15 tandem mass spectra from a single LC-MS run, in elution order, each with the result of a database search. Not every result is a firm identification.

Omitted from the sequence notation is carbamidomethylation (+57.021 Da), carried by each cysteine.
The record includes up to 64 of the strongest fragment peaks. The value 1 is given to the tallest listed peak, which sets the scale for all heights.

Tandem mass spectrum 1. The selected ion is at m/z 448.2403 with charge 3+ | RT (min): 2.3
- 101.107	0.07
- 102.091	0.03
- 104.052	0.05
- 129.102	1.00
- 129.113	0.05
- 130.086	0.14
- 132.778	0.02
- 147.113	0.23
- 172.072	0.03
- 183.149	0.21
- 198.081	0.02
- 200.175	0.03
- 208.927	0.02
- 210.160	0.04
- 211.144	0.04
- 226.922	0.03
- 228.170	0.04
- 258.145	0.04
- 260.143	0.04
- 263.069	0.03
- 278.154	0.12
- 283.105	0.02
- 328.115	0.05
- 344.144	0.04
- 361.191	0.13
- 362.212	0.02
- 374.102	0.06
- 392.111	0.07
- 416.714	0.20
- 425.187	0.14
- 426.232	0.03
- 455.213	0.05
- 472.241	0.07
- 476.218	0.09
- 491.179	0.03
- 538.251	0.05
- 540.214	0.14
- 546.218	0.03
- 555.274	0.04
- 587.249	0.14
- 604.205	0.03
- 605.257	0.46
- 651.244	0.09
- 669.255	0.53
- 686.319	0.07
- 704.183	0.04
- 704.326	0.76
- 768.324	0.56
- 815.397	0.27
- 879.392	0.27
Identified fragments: -
Proposed sequence: no peptide assigned
Precursor neutral mass: 1341.699 Da

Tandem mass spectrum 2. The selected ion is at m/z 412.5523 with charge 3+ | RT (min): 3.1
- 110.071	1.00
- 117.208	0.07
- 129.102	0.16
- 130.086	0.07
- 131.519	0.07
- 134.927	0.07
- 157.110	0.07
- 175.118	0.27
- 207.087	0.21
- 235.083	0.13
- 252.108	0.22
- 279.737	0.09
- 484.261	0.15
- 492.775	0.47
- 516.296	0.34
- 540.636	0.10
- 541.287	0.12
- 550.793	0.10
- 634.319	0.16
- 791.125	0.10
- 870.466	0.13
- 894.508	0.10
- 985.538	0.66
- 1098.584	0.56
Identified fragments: {"110.071": "imm. H", "1098.584": "y9", "492.775": "y8^2+", "516.296": "y4", "175.118": "y1", "252.108": "b2", "484.261": "y8-NH3^2+", "870.466": "y7-NH3", "235.083": "b2-NH3", "541.287": "y9-NH3^2+", "157.110": "y1-H2O"}
Proposed sequence: HNPSQRPMLR (85%); alternatively something else (15%)
Mods: none
Theoretical neutral mass: 1234.6353 Da
Precursor neutral mass: 1234.635 Da
Residues the ladder does not order: P3-R6, P7-L9

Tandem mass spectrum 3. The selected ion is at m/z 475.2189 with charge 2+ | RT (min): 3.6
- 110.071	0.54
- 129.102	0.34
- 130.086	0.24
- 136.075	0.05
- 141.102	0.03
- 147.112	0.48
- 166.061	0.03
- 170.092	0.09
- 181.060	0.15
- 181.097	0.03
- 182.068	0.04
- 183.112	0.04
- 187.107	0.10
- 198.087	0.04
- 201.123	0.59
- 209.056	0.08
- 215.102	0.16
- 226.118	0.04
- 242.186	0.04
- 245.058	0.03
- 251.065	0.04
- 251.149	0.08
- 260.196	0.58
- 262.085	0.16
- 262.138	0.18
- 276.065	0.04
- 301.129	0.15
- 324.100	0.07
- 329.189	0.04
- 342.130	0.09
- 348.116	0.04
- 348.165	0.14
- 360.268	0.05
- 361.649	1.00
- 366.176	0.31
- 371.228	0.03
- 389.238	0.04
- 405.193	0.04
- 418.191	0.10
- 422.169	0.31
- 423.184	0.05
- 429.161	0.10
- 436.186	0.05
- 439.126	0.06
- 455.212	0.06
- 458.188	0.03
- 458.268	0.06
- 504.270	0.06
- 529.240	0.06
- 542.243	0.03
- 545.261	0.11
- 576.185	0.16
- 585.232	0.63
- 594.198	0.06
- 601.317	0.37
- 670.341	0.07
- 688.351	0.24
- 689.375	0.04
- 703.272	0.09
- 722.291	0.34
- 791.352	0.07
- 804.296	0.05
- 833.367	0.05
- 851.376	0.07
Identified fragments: {"260.196": "y2", "147.112": "y1", "601.317": "y5", "129.102": "y1-H2O", "130.086": "y1-NH3", "688.351": "y6", "262.085": "b2", "429.161": "SPDE internal", "418.191": "y7^2+", "342.130": "PDE internal", "670.341": "y6-H2O", "504.270": "y4", "455.212": "PDEI internal", "389.238": "y3", "198.087": "b2-CH4SO", "242.186": "y2-H2O", "245.058": "b2-NH3", "371.228": "y3-H2O"}
Proposed sequence: NM[+15.9949]SPDEIK (99%)
Mods: oxidation on M2
Theoretical neutral mass: 948.4222 Da
Precursor neutral mass: 948.423 Da
Residues the ladder does not order: none

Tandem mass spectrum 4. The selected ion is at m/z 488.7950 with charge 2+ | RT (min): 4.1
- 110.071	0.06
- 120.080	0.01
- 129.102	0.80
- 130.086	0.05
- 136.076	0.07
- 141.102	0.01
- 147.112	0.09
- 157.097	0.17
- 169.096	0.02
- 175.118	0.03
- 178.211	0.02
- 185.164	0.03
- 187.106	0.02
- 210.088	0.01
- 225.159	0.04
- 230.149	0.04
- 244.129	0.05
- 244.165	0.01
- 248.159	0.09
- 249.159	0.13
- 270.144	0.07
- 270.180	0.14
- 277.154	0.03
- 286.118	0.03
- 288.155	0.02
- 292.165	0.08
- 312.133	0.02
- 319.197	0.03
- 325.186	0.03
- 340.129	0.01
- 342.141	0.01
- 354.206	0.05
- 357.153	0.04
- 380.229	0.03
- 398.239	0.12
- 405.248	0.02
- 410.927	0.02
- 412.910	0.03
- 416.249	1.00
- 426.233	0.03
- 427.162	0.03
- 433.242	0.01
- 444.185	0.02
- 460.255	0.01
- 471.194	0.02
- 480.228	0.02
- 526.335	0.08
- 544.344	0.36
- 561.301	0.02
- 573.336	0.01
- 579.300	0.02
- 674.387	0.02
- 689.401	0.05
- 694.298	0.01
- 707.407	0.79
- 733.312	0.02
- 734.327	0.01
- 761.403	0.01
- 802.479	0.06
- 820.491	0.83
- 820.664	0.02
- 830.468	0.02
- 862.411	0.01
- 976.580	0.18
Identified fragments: {"416.249": "y4", "820.491": "y7", "129.102": "a2", "707.407": "y6", "544.344": "y5", "976.580": "p", "157.097": "b2", "270.180": "b3", "249.159": "IY-CO internal", "398.239": "y4-H2O", "147.112": "y1", "248.159": "y2", "526.335": "y5-H2O", "292.165": "YK internal", "136.076": "imm. Y", "270.144": "PAT internal", "802.479": "y7-H2O", "130.086": "y1-NH3", "354.206": "y6^2+", "689.401": "y6-H2O", "230.149": "y2-H2O", "319.197": "y3", "277.154": "IY internal", "830.468": "b8", "169.096": "PA internal", "405.248": "a4", "433.242": "b4", "460.255": "YKPA internal", "141.102": "PA-CO internal"}
Proposed sequence: GVIYKPATK (99%)
Mods: none
Theoretical neutral mass: 975.5753 Da
Precursor neutral mass: 975.575 Da
Residues the ladder does not order: G1-V2

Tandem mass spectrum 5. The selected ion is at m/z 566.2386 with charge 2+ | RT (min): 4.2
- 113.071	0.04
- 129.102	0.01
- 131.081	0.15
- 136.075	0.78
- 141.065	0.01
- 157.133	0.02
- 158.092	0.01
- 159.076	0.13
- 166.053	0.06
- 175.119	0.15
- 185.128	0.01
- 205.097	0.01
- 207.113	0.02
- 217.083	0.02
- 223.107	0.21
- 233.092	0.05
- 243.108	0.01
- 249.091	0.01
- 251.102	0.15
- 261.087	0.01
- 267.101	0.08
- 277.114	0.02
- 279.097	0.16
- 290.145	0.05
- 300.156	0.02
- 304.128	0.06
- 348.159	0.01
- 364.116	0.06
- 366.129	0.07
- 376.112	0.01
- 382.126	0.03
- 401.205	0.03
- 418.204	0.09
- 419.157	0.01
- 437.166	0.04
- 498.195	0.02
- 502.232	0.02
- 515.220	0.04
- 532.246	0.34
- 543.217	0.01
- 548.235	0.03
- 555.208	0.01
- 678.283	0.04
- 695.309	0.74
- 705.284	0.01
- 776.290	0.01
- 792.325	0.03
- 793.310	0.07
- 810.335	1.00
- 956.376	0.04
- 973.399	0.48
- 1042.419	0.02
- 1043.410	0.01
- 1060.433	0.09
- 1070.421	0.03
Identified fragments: {"810.335": "y6", "136.075": "imm. Y", "695.309": "y5", "973.399": "y7", "532.246": "y4", "223.107": "SY-CO internal", "279.097": "YD internal", "131.081": "a2", "251.102": "SY internal", "175.119": "y1", "159.076": "b2", "1060.433": "y8", "418.204": "y3", "366.129": "SYD internal", "793.310": "y6-NH3", "304.128": "b3-H2O", "290.145": "y2", "233.092": "SY-H2O internal", "678.283": "y5-NH3", "515.220": "y4-NH3", "956.376": "y7-NH3", "437.166": "b4", "792.325": "y6-H2O", "1042.419": "y8-H2O", "419.157": "b4-H2O", "348.159": "y5^2+", "141.065": "b2-H2O", "1043.410": "y8-NH3", "243.108": "NQ internal", "158.092": "y1-NH3"}
Proposed sequence: ASYDYNQDR (99%)
Mods: none
Theoretical neutral mass: 1130.4629 Da
Precursor neutral mass: 1130.463 Da
Residues the ladder does not order: none

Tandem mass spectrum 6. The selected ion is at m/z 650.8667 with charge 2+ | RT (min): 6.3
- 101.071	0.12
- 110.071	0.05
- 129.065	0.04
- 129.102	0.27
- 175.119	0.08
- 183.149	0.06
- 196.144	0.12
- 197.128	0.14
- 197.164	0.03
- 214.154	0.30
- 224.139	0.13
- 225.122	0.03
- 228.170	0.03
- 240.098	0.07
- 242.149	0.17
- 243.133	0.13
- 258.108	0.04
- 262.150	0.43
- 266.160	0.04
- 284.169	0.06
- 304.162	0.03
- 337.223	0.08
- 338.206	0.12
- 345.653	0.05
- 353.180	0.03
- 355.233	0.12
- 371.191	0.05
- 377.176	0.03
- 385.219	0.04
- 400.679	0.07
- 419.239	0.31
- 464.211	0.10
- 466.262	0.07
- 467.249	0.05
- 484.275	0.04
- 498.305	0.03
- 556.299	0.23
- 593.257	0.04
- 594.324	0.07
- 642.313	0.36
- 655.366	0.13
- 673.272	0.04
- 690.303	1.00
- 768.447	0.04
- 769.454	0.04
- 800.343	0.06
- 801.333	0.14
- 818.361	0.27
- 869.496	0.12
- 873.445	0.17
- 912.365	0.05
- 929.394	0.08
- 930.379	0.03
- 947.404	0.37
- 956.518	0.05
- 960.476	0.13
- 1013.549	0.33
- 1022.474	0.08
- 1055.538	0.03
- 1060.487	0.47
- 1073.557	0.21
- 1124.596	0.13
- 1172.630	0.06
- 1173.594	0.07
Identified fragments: {"129.102": "y1-H2O", "1073.557": "y9", "873.445": "y7", "960.476": "y8", "284.169": "y2", "1172.630": "y10", "110.071": "imm. H", "266.160": "y2-H2O", "385.219": "y3", "498.305": "y4", "1055.538": "y9-H2O", "228.170": "b2"}
Proposed sequence: KVLSPYDLTHK (90%)
Mods: none
Theoretical neutral mass: 1299.7187 Da
Precursor neutral mass: 1299.719 Da
Residues the ladder does not order: P5-D7, H10-K11

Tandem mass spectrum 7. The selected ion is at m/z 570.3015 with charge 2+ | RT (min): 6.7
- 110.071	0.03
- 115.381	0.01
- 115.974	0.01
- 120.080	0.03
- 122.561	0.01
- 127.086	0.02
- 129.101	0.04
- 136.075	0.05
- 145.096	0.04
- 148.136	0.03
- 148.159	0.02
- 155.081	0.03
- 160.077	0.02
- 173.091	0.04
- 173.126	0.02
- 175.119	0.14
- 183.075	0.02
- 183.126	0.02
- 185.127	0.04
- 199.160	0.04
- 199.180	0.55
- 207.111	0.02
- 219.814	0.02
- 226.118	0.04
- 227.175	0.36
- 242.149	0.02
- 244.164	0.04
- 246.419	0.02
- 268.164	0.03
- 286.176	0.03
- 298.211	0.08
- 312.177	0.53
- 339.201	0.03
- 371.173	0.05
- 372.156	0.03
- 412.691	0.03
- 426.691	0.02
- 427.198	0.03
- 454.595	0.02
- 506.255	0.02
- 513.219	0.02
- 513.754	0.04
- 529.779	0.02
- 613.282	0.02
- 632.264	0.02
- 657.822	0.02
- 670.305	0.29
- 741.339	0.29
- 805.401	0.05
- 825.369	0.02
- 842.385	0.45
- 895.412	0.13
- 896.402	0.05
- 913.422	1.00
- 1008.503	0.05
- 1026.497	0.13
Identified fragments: {"913.422": "y8", "199.180": "a2", "312.177": "y2", "842.385": "y7", "227.175": "b2", "741.339": "y6", "670.305": "y5", "175.119": "y1", "895.412": "y8-H2O", "1026.497": "y9", "298.211": "b3", "371.173": "y6^2+", "896.402": "y8-NH3", "1008.503": "y9-H2O", "173.091": "AT internal", "513.754": "y9^2+", "145.096": "AT-CO internal", "185.127": "LA internal", "286.176": "LAT internal", "268.164": "LAT-H2O internal", "110.071": "imm. H", "427.198": "y3", "412.691": "y7-H2O^2+", "155.081": "AT-H2O internal", "613.282": "y4", "825.369": "y7-NH3"}
Proposed sequence: ILATAGWDHR (99%)
Mods: none
Theoretical neutral mass: 1138.5883 Da
Precursor neutral mass: 1138.588 Da
Residues the ladder does not order: none

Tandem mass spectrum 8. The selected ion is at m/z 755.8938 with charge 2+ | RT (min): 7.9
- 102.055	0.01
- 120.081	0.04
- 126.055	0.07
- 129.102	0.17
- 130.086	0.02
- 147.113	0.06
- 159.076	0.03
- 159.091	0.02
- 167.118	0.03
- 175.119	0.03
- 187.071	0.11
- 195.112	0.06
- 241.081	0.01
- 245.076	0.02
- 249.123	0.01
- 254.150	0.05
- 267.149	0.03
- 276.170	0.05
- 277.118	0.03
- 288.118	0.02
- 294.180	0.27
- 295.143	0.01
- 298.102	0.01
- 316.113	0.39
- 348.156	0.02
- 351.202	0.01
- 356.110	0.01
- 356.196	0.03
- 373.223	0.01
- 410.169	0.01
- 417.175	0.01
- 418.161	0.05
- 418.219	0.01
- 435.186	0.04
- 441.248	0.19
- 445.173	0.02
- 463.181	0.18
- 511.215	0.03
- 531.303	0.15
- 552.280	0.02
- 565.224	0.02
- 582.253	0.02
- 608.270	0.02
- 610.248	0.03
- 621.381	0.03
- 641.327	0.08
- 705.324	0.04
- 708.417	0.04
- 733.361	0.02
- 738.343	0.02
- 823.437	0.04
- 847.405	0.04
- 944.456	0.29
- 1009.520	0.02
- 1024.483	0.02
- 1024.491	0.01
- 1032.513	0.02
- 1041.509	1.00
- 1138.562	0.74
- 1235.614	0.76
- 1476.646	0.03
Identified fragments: {"1041.509": "y9", "1235.614": "y11", "1138.562": "y10", "944.456": "y8", "531.303": "y4", "195.112": "PP internal", "276.170": "b2", "120.081": "imm. F", "847.405": "y7", "167.118": "PP-CO internal", "356.196": "b3-NH3", "175.119": "y1", "511.215": "PPNSD internal", "733.361": "y6", "608.270": "PPPNSD internal", "1024.483": "y9-NH3", "159.091": "imm. W", "373.223": "b3", "418.219": "y3"}
Proposed sequence: FKPPPPNSDIGWR (99%)
Mods: none
Theoretical neutral mass: 1509.7728 Da
Precursor neutral mass: 1509.773 Da
Residues the ladder does not order: F1-K2, S8-D9, G11-W12

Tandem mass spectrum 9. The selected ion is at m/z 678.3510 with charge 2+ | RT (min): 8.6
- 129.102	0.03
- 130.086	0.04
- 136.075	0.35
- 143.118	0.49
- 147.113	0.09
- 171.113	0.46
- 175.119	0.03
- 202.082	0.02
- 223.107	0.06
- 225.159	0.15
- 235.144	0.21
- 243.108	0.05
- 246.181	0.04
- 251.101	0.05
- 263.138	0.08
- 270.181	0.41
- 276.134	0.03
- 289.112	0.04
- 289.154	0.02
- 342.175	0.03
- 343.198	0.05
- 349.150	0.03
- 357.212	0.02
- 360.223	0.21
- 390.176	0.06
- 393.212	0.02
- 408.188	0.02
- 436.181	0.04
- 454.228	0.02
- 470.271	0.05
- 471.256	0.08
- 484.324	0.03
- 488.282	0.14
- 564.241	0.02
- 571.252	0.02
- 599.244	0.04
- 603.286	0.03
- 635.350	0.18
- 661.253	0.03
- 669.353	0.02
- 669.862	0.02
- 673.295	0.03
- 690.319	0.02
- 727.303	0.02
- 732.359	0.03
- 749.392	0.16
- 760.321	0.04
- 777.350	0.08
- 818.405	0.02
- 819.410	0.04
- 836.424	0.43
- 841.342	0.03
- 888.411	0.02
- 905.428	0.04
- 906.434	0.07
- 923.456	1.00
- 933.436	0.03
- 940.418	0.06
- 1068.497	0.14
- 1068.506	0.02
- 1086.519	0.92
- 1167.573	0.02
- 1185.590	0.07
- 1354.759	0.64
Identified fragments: {"923.456": "y8", "1086.519": "y9", "143.118": "a2", "171.113": "b2", "836.424": "y7", "270.181": "b3", "136.075": "imm. Y", "235.144": "VY-CO internal", "360.223": "y3", "635.350": "y5", "749.392": "y6", "488.282": "y4", "147.113": "y1", "263.138": "VY internal", "471.256": "y4-NH3", "906.434": "y8-NH3", "1185.590": "y10", "223.107": "YS-CO internal", "390.176": "NFQ internal", "251.101": "YS internal", "243.108": "QN internal", "343.198": "y3-NH3", "470.271": "y4-H2O", "436.181": "SSNF internal", "246.181": "y2", "289.112": "SSN internal", "130.086": "y1-NH3", "129.102": "y1-H2O", "276.134": "FQ internal", "342.175": "QNV internal", "349.150": "SNF internal", "732.359": "y6-NH3", "1167.573": "y10-H2O", "1068.506": "y9-H2O", "202.082": "SN internal"}
Proposed sequence: GLVYSSNFQNVK (99%)
Mods: none
Theoretical neutral mass: 1354.6881 Da
Precursor neutral mass: 1354.687 Da
Residues the ladder does not order: G1-L2

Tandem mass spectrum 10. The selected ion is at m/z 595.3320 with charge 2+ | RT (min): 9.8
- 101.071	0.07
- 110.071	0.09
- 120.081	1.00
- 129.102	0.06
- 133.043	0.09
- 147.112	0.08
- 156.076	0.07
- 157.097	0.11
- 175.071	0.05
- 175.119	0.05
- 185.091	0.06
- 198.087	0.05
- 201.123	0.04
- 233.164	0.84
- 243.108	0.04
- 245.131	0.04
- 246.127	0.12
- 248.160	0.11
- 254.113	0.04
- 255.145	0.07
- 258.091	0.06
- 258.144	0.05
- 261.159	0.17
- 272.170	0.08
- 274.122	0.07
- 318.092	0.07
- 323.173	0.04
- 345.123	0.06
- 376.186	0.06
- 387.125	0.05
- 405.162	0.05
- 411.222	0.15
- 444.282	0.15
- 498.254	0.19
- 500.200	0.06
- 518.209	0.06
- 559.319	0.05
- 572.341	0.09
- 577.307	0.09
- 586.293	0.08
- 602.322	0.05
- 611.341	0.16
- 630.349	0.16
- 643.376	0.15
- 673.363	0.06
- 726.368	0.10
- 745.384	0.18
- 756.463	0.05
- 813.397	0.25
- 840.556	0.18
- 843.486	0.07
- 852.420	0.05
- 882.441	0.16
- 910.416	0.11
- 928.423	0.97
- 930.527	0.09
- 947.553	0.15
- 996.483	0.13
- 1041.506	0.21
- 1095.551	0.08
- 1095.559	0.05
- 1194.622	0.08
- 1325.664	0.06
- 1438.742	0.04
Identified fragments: -
Proposed sequence: no confident match
Precursor neutral mass: 1188.649 Da

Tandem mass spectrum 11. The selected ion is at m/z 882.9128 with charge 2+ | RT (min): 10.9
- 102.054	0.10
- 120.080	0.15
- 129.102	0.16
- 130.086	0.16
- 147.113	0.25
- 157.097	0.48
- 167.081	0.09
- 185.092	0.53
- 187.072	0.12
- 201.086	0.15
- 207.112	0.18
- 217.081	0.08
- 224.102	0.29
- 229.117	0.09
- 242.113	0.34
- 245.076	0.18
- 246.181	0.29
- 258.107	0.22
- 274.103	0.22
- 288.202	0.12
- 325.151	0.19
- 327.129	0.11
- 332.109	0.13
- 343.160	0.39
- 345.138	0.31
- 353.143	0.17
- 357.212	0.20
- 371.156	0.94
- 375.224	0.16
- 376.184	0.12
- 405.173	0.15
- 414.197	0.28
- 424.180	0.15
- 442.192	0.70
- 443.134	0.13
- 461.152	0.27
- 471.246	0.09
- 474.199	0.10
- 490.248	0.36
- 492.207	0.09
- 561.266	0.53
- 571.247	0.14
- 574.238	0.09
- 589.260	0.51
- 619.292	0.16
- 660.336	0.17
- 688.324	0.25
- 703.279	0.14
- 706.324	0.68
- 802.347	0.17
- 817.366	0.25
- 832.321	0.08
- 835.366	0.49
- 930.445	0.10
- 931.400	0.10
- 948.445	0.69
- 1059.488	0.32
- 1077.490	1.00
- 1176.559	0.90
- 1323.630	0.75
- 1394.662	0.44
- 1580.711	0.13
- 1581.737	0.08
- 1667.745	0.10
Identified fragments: -
Proposed sequence: no reliable match
Precursor neutral mass: 1763.811 Da

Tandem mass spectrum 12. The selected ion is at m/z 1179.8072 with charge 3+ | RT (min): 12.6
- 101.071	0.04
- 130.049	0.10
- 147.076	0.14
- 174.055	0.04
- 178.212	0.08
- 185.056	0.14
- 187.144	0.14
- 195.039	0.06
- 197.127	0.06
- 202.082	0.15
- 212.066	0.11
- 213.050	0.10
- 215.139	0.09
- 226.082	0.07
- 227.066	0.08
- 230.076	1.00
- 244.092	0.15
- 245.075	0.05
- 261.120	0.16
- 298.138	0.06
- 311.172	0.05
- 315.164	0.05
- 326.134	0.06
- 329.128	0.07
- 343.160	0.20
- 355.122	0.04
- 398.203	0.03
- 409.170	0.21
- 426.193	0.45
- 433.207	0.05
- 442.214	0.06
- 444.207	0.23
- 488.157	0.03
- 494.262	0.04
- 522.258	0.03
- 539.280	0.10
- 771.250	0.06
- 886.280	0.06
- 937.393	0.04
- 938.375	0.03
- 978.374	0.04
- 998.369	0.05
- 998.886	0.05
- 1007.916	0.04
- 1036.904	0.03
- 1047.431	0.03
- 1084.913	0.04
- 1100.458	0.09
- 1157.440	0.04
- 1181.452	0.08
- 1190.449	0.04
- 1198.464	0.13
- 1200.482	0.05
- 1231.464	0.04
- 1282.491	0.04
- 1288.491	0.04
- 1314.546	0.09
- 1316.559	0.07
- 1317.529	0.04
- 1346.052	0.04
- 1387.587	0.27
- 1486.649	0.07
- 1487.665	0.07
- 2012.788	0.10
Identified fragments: -
Proposed sequence: no reliable match
Precursor neutral mass: 3536.400 Da

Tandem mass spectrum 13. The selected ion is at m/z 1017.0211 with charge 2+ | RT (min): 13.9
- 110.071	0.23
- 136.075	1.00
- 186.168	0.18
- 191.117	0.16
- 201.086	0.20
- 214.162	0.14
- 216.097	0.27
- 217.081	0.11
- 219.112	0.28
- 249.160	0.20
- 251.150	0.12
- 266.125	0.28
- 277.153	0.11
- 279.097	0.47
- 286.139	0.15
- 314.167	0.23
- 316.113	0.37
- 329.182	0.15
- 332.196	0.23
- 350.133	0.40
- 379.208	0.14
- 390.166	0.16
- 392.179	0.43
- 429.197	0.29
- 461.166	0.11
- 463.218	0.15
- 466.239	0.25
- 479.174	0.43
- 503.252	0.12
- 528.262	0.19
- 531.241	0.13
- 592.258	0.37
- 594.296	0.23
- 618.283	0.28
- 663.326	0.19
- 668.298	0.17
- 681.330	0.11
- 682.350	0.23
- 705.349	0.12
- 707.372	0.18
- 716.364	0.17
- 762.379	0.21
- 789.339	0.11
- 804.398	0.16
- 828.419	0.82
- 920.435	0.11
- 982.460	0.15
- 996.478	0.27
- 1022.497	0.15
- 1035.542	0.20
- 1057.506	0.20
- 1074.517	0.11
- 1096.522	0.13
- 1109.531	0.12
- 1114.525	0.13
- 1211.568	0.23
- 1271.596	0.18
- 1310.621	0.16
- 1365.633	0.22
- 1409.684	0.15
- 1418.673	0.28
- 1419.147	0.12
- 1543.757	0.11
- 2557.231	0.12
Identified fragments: -
Proposed sequence: none found
Precursor neutral mass: 2032.028 Da

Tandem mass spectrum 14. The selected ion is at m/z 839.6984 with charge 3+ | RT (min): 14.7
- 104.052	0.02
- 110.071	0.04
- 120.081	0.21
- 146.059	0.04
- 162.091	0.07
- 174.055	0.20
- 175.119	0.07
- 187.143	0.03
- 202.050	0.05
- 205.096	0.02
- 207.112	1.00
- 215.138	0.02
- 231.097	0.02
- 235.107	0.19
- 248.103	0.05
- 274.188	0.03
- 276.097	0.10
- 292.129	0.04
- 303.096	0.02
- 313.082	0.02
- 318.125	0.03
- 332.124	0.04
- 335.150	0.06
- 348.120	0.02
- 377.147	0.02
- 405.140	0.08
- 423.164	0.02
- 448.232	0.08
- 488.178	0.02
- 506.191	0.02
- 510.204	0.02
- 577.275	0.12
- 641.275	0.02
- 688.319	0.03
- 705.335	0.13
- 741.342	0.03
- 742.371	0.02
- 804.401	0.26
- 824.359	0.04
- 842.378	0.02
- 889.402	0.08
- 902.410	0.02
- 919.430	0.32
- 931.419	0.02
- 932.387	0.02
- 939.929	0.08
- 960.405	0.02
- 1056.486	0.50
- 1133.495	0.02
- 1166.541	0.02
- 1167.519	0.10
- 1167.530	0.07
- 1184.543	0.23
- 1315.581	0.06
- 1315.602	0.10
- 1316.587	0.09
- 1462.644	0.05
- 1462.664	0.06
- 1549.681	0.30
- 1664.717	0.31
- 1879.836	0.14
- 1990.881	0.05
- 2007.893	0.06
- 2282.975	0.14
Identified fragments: -
Proposed sequence: none found
Precursor neutral mass: 2516.073 Da

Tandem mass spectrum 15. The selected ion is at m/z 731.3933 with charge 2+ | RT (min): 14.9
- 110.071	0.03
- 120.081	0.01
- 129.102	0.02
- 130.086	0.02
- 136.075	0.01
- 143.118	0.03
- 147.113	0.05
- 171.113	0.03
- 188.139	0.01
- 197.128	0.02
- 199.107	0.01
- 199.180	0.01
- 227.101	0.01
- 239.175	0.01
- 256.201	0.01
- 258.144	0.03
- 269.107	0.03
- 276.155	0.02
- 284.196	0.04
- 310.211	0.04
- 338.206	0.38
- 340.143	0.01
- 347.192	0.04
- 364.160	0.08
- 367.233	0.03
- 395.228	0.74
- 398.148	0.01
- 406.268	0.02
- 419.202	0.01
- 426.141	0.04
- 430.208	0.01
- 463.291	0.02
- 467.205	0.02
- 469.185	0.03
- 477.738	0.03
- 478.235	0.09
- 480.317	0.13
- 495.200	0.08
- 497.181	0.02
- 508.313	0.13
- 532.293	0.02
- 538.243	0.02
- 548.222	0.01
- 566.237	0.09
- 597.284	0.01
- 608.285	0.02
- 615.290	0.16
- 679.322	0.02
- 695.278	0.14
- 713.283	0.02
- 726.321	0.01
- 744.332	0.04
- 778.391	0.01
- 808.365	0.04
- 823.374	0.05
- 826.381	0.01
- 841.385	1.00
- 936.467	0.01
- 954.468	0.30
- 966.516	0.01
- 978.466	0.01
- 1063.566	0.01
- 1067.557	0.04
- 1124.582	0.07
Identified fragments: {"841.385": "y7", "395.228": "b4", "338.206": "b3", "954.468": "y8", "615.290": "y5", "695.278": "PEHMAE internal", "480.317": "a5", "508.313": "b5", "566.237": "PEHMA internal", "478.235": "y4", "364.160": "y6-NH3^2+", "495.200": "PEHM internal", "1124.582": "y10", "823.374": "y7-H2O", "147.113": "y1", "284.196": "LLG internal", "310.211": "a3", "1067.557": "y9", "744.332": "y6", "347.192": "y3", "171.113": "LG internal", "269.107": "HM internal", "477.738": "y8^2+", "367.233": "a4", "469.185": "EHMA internal", "110.071": "imm. H", "258.144": "y2-H2O", "143.118": "LG-CO internal", "129.102": "y1-H2O", "276.155": "y2", "130.086": "y1-NH3", "197.128": "a2", "340.143": "HMA internal", "936.467": "y8-H2O", "398.148": "EHM internal", "597.284": "y5-H2O", "726.321": "y6-H2O", "227.101": "PE internal", "199.107": "PE-CO internal"}
Proposed sequence: [-17.0265]-QLLGLLPEHMAEK (99%)
Mods: cyclisation to pyroglutamate on the N-terminus
Theoretical neutral mass: 1460.7697 Da
Precursor neutral mass: 1460.772 Da
Residues the ladder does not order: Q1-L3

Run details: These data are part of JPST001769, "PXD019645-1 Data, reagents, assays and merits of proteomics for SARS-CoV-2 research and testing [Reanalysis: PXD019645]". The peptides come from proteins digested with trypsin. Acquisition was done on Orbitrap Fusion Lumos.